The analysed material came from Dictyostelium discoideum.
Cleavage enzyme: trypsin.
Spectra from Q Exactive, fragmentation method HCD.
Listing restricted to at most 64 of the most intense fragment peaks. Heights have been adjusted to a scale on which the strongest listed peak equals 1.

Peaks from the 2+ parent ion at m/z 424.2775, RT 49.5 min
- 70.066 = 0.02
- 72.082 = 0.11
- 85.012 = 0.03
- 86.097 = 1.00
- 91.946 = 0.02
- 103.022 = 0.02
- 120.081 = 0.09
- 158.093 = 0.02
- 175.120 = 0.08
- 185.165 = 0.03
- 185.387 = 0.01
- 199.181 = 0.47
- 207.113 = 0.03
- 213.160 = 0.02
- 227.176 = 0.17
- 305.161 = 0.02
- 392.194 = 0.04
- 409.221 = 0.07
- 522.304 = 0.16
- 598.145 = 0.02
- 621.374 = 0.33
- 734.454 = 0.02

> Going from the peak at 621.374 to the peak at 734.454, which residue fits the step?
The gap comes to 113.080. The residue that fits is leucine or isoleucine (L/I), residue mass 113.084.

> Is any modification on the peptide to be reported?
Negative.

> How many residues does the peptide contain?
A total of 7 residues.

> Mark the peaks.
175.120 -> y1 +R, 409.221 -> y3 +FS, 621.374 -> y5 +IV, 734.454 -> y6 +L, 227.176 -> b2 +IL, 158.093 -> y1-NH3, 392.194 -> y3-NH3, 199.181 -> a2, 185.165 -> IV-CO internal, 213.160 -> IV internal, 72.082 -> V immonium, 86.097 -> L/I immonium, 120.081 -> F immonium

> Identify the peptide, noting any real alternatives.
1. ILIVFSR, 85%

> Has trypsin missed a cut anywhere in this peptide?
Missed sites: 0.

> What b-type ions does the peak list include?
b2.

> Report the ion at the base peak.
The peak at m/z 86.097 comes from L/I immonium, that is, the immonium ion of leucine or isoleucine.

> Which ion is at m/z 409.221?
m/z 409.221 corresponds to y3, i.e. the last 3 residues (FSR), charge 1+.